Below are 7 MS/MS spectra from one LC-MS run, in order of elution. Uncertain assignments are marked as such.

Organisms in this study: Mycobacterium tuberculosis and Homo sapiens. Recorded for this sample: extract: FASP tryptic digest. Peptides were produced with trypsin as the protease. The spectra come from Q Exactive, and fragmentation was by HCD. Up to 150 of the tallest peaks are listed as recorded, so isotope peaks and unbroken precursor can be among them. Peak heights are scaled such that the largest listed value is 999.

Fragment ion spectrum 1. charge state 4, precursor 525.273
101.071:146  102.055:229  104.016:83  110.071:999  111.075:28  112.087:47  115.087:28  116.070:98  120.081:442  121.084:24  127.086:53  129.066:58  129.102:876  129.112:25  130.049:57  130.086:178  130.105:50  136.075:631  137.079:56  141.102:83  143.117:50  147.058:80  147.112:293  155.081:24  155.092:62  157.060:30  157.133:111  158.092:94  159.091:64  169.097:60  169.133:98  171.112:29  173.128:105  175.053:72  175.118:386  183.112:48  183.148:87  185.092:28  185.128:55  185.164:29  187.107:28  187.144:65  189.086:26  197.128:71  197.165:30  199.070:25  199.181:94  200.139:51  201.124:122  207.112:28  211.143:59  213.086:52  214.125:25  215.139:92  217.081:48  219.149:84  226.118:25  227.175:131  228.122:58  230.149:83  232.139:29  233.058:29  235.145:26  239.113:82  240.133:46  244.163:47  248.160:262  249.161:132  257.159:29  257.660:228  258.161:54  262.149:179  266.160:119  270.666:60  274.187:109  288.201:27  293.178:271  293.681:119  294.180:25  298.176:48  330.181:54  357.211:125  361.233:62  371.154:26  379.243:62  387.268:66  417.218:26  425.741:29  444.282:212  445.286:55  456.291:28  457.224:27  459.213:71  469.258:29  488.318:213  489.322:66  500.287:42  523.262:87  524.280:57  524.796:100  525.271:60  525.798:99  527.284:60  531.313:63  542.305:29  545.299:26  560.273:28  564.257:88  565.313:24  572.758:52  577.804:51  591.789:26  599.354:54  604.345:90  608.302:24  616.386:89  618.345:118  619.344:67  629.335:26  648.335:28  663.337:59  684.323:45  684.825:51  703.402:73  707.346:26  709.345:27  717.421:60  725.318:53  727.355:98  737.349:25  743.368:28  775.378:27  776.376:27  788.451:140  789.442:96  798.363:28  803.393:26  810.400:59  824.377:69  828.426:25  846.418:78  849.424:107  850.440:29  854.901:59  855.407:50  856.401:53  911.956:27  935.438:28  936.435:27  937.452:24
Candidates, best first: {"HK[Methyl]VYACEVTHQGLSSPVTK": "likely, 80%"}
Neutral mass: 2097.063 Da
Peak assignments: y1 at 147.112, y2 at 248.160, y4 at 444.282, y5 at 531.313, y5²⁺ at 266.160, y6 at 618.345, y8 at 788.451, y10²⁺ at 527.284, y11²⁺ at 577.804, y14²⁺ at 743.368, b3 at 379.243, b3³⁺ at 127.086, b4 at 542.305, b9²⁺ at 523.262, b10²⁺ at 591.789, b12²⁺ at 684.323, y1-H2O at 129.102, y1-NH3 at 130.086, y2-H2O at 230.149, y2-NH3²⁺ at 116.070, y5-H2O²⁺ at 257.159, y7-H2O²⁺ at 357.211, b3-H2O at 361.233, b5-H2O²⁺ at 298.176, b14-H2O²⁺ at 775.378, prec⁴⁺ at 525.271, imm(Q) at 101.071, imm(E) at 102.055, imm(H) at 110.071, imm(Y) at 136.075, imm(H) iso1 at 111.075, imm(Y) iso1 at 137.079, y4 iso1 at 445.286, y6 iso1 at 619.344, b12²⁺ iso1 at 684.825

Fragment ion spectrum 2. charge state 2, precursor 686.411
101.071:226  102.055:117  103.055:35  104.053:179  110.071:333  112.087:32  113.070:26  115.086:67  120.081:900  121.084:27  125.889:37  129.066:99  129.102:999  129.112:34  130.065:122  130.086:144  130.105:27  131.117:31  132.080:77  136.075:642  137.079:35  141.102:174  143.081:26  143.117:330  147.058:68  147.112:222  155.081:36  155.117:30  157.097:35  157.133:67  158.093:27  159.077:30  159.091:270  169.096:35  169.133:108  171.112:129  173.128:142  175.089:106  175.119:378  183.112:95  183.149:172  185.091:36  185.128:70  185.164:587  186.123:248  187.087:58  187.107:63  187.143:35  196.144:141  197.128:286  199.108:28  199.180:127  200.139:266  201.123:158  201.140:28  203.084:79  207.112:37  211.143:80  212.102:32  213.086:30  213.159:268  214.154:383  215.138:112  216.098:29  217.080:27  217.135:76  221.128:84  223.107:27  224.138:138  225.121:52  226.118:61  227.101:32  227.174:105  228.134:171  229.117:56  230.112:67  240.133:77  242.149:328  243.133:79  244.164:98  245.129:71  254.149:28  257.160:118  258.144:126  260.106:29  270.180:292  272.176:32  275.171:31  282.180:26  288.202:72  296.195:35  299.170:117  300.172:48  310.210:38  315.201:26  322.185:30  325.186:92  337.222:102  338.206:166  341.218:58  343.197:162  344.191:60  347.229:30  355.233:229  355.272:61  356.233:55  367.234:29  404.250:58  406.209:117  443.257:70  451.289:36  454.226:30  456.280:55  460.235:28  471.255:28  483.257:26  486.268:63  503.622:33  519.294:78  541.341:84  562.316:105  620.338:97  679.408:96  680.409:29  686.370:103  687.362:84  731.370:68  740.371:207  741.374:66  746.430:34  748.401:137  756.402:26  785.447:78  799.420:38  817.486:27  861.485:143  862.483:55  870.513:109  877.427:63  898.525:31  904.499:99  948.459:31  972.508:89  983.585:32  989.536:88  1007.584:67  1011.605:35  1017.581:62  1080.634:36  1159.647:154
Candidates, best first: {"QLLLSAALSAGKVT": "likely, 75%"}
Neutral mass: 1370.807 Da
Peak assignments: y3 at 347.229, y4 at 404.250, y6 at 562.316, y7²⁺ at 338.206, y8 at 746.430, y9 at 817.486, y10 at 904.499, y11 at 1017.581, b2 at 242.149, b3 at 355.233, y1-H2O at 102.055, y2-H2O at 201.123, b2-H2O at 224.138, b2-NH3 at 225.121, b3-H2O at 337.222, b4-NH3 at 451.289, b7-H2O at 679.408, b11-H2O at 1007.584, a1 at 101.071, a2 at 214.154, b3 iso1 at 356.233, b7-H2O iso1 at 680.409

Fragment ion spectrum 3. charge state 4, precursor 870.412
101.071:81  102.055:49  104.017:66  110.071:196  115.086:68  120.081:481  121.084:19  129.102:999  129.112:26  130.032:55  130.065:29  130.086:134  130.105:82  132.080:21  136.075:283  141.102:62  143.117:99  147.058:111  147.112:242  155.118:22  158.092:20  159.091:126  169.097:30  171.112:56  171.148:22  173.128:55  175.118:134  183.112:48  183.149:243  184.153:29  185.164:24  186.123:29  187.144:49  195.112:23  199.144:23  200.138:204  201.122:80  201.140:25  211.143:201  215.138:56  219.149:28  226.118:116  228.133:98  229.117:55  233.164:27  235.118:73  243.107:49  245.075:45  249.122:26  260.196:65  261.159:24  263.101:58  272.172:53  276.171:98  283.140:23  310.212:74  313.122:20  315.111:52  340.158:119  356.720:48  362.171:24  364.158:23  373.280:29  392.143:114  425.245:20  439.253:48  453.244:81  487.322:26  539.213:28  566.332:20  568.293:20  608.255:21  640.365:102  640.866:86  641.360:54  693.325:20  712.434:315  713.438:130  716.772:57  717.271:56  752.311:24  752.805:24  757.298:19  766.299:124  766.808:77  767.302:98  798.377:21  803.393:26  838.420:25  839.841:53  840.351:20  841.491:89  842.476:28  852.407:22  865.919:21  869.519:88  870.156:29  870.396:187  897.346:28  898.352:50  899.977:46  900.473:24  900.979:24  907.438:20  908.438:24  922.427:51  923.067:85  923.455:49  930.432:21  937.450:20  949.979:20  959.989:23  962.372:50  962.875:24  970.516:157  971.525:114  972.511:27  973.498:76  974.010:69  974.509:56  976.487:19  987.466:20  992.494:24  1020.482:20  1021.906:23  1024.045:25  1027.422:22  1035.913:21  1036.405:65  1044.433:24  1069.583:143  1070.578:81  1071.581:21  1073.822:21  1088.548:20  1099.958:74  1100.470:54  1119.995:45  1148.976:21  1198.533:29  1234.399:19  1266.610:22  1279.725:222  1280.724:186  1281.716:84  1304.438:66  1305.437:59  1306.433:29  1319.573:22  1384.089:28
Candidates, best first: {"CCAAADPHEC[Propionamide]YAKVFDEFKPLVEEPQNLIK": "unlikely, 30%"}
Neutral mass: 3477.619 Da
Peak assignments: y1 at 147.112, y2 at 260.196, y3 at 373.280, y3²⁺ at 187.144, y4 at 487.322, y6 at 712.434, y6²⁺ at 356.720, y8 at 970.516, y9 at 1069.583, y11 at 1279.725, y11²⁺ at 640.365, y14²⁺ at 842.476, y15²⁺ at 899.977, y16²⁺ at 973.498, b16²⁺ at 898.352, b18²⁺ at 1036.405, b20²⁺ at 1148.976, b23²⁺ at 1319.573, b24²⁺ at 1384.089, b24³⁺ at 923.067, b28³⁺ at 1073.822, y1-H2O at 129.102, y1-NH3 at 130.086, b18-H2O²⁺ at 1027.422, prec-H2O⁴⁺ at 865.919, int(PLV) at 310.212, int(PQN) at 340.158, int(VFD) at 362.171, int(PHE) at 364.158, int(FDE) at 392.143, int(PLVE) at 439.253, int(PQNL) at 453.244, int(FDEF) at 539.213, int(PLVEE) at 568.293, imm(Q) at 101.071, imm(E) at 102.055, imm(H) at 110.071, imm(F) at 120.081, imm(Y) at 136.075, imm(F) iso1 at 121.084, y11²⁺ iso1 at 640.866, y6 iso1 at 713.438, y15²⁺ iso1 at 900.473, y15²⁺ iso2 at 900.979, y8 iso1 at 971.525, y9 iso1 at 1070.578, y9 iso2 at 1071.581, y11 iso1 at 1280.724

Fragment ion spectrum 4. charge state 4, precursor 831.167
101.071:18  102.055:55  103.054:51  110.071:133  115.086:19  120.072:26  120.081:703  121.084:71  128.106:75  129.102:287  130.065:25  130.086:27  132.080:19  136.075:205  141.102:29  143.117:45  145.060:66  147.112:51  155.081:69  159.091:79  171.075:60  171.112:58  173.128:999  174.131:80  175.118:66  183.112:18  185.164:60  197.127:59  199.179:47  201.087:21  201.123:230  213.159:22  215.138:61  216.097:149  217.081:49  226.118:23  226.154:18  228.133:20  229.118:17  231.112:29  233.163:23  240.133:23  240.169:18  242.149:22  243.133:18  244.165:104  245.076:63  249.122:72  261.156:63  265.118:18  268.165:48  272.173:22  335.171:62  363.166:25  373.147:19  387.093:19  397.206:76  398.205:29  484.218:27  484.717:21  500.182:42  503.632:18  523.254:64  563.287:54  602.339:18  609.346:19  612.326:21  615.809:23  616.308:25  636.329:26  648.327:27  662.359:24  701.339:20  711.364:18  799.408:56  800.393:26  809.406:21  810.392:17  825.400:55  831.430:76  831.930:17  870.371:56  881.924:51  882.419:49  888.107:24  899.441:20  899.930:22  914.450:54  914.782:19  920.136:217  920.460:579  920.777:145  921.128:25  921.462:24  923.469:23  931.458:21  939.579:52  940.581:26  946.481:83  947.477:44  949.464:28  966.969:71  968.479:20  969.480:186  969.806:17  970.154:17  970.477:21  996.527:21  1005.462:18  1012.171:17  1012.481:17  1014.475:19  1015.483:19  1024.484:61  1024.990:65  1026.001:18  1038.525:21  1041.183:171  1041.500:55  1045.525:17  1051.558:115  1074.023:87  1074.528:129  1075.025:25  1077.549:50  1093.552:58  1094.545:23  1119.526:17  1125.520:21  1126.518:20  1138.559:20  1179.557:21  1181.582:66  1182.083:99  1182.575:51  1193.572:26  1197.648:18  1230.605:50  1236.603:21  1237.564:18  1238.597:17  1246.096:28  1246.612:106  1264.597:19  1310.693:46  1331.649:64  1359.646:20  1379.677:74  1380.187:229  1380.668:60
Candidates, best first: {"SISGAFPGIESKVDAVFQQEHFFHVFSGPR selected as M+1": "confident, 99%"}
Intensity explained: 47%; Cleavages seen: 18 of 29; Protein: Neutrophil collagenase (MMP8, P22894); Position in protein: 412-441; Neutral mass: 3320.639 Da (M+1 peak); Order not shown by the fragments: S1-I2, S3-F6, P7-I9, S11-K12, F17-Q19, F26-G28
Peak assignments: y1 at 175.118, y2 at 272.173, y6 at 662.359, y7 at 799.408, y8 at 946.481, y9 at 1093.552, y10 at 1230.605, y10²⁺ at 615.809, y11 at 1359.646, y14²⁺ at 881.924, y15²⁺ at 931.458, y16²⁺ at 966.969, y17²⁺ at 1024.484, y18²⁺ at 1074.023, y20²⁺ at 1181.582, y21²⁺ at 1246.096, b2 at 201.123, b6 at 563.287, b25²⁺ at 1379.677, b25³⁺ at 920.136, y17-H2O²⁺ at 1015.483, b2-H2O at 183.112, b22-NH3²⁺ at 1179.557, a2 at 173.128, int(SGA) at 216.097, int(PGI) at 268.165, int(SGAF) at 363.166, int(PGIE) at 397.206, imm(Q) at 101.071, imm(E) at 102.055, imm(H) at 110.071, imm(F) at 120.081, imm(F) iso1 at 121.084, a2 iso1 at 174.131, int(PGIE) iso1 at 398.205, y10²⁺ iso1 at 616.308, y14²⁺ iso1 at 882.419, y8 iso1 at 947.477, y17²⁺ iso1 at 1024.990, y18²⁺ iso1 at 1074.528, y18²⁺ iso2 at 1075.025, y20²⁺ iso1 at 1182.083, y20²⁺ iso2 at 1182.575, b25²⁺ iso1 at 1380.187

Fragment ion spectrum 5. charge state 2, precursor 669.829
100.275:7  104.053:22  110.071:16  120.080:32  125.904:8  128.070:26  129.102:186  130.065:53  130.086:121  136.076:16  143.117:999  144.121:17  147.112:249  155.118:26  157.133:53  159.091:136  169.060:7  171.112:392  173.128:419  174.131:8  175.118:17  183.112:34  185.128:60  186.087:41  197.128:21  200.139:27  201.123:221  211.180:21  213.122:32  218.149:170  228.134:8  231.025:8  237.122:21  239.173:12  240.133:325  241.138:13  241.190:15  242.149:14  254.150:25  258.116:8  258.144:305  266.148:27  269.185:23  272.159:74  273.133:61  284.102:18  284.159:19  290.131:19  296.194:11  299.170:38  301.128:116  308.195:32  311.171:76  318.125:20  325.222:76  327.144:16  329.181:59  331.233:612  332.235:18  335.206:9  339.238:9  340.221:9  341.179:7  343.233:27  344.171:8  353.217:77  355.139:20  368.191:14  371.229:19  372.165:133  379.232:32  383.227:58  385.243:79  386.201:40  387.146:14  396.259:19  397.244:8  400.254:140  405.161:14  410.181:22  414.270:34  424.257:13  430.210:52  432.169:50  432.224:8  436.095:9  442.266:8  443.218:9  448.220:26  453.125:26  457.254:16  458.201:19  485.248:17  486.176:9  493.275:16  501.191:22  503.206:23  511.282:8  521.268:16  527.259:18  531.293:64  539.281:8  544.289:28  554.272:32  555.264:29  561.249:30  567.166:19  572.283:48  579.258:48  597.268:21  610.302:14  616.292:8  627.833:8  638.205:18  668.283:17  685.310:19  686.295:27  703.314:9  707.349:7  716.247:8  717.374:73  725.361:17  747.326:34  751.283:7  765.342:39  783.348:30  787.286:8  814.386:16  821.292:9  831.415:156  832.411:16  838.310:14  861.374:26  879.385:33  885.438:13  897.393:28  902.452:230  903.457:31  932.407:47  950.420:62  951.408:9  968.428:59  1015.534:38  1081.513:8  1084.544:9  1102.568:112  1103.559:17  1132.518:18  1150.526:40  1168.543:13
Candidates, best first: {"GISLANWMC[Dioxidation]LAK": "likely, 80%", "GISLANWM[Dioxidation]CLAK": "unlikely, 5%"}
Protein: Lysozyme C (LYZ, P61626); Position in protein: 40-51; Neutral mass: 1337.643 Da
Peak assignments (best match): y1 at 147.112, y2 at 218.149, y3 at 331.233, y5 at 597.268, y6 at 783.348, y7 at 897.393, y8 at 968.428, y9 at 1081.513, y10 at 1168.543, b2 at 171.112, b3 at 258.144, b4 at 371.229, b5 at 442.266, y1-H2O at 129.102, y1-NH3 at 130.086, y2-H2O at 200.139, y2-NH3 at 201.123, y4-H2O at 448.220, y8-NH3 at 951.408, y10-H2O at 1150.526, b3-H2O at 240.133, b4-H2O at 353.217, b5-H2O at 424.257, b6-NH3 at 539.281, b7-NH3 at 725.361, a2 at 143.117, a4 at 343.233, a5 at 414.270, int(LA-CO) at 157.133, int(LA) at 185.128, int(AN) at 186.087, int(SLA-H2O) at 254.150, int(SLA) at 272.159, int(NW-CO) at 273.133, int(WM-CO) at 290.131, int(LAN) at 299.170, int(NW) at 301.128, int(WM) at 318.125, int(ANW) at 372.165, int(ISLA) at 385.243, int(SLAN) at 386.201, int(NWM) at 432.169, int(WMC[Dioxidation]) at 453.125, int(LANW) at 485.248, int(ANWM) at 503.206, int(NWMC[Dioxidation]) at 567.166, imm(M) at 104.053, imm(W) at 159.091, a2 iso1 at 144.121, b3-H2O iso1 at 241.138, y3 iso1 at 332.235

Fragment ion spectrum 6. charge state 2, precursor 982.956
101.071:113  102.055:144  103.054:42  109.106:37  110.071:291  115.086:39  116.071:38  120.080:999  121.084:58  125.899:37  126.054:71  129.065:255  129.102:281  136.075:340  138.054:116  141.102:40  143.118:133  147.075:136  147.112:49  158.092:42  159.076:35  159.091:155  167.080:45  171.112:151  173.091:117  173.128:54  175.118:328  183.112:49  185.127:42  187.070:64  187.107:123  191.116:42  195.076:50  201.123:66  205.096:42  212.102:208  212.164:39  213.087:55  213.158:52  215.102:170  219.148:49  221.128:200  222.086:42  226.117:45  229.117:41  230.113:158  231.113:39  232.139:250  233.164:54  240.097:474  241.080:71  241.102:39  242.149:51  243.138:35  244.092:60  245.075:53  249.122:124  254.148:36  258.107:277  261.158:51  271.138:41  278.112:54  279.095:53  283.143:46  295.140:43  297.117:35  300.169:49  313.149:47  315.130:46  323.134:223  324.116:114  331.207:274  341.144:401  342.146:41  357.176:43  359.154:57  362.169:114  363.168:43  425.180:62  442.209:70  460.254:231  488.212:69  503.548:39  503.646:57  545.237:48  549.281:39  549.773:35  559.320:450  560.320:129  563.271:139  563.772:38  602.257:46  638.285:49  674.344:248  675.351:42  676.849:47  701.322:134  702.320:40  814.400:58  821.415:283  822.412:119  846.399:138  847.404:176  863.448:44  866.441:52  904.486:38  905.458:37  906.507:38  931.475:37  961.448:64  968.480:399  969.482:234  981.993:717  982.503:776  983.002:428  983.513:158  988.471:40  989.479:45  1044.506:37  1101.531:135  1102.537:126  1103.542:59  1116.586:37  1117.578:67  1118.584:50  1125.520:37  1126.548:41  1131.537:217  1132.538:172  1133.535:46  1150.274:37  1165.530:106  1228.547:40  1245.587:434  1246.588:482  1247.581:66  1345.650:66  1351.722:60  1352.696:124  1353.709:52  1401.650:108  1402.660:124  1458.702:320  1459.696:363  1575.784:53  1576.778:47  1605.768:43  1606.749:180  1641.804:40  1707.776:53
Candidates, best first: {"EQTFGGVN[Deamidated]YFFDVEVGR": "probable, 95%"}
Intensity explained: 47%; Cleavages seen: 14 of 16; Protein: Cystatin-S (CST4, P01036); Position in protein: 75-91; Neutral mass: 1963.897 Da; Order not shown by the fragments: E1-Q2, V7-N8
Peak assignments: y1 at 175.118, y2 at 232.139, y3 at 331.207, y4 at 460.254, y5 at 559.320, y6 at 674.344, y7 at 821.415, y8 at 968.480, y9 at 1131.537, y11 at 1345.650, y12 at 1402.660, y13 at 1459.696, y14 at 1606.749, y15 at 1707.776, b2 at 258.107, b3 at 359.154, y1-NH3 at 158.092, y10-H2O at 1228.547, b2-H2O at 240.097, b2-NH3 at 241.080, b3-H2O at 341.144, b4-H2O at 488.212, b5-H2O at 545.237, b6-H2O at 602.257, b7-H2O at 701.322, a1 at 102.055, a2 at 230.113, int(VN[Deamidated]-CO) at 187.107, int(VE-CO) at 201.123, int(FG) at 205.096, int(VN[Deamidated]) at 215.102, int(TF-CO) at 221.128, int(VE) at 229.117, int(TF-H2O) at 231.113, int(TF) at 249.122, int(N[Deamidated]Y) at 279.095, int(FDV) at 362.169, imm(Q) at 101.071, imm(F) at 120.080, imm(Y) at 136.075, imm(F) iso1 at 121.084, b2-H2O iso1 at 241.102, b3-H2O iso1 at 342.146, y5 iso1 at 560.320, y6 iso1 at 675.351, b7-H2O iso1 at 702.320, y7 iso1 at 822.412, y8 iso1 at 969.482, y9 iso1 at 1132.538, y9 iso2 at 1133.535

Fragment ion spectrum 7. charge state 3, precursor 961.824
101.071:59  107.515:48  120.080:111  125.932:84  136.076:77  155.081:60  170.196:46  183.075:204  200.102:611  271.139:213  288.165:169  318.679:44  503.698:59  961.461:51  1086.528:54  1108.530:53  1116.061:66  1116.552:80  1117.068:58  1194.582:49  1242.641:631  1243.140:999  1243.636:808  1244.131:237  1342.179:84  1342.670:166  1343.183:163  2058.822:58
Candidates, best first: {"AQQAATWLSVQQTSHKALGPAGGAAMSSK selected as M+1": "possible, 60%"}
Neutral mass: 2882.450 Da (M+1 peak)
Peak assignments: y25²⁺ at 1242.641, y27²⁺ at 1342.179, b2 at 200.102, b2-NH3 at 183.075, int(GP) at 155.081, int(QAA) at 271.139, imm(Q) at 101.071, y25²⁺ iso1 at 1243.140, y25²⁺ iso2 at 1243.636, y25²⁺ iso3 at 1244.131, y27²⁺ iso1 at 1342.670, y27²⁺ iso2 at 1343.183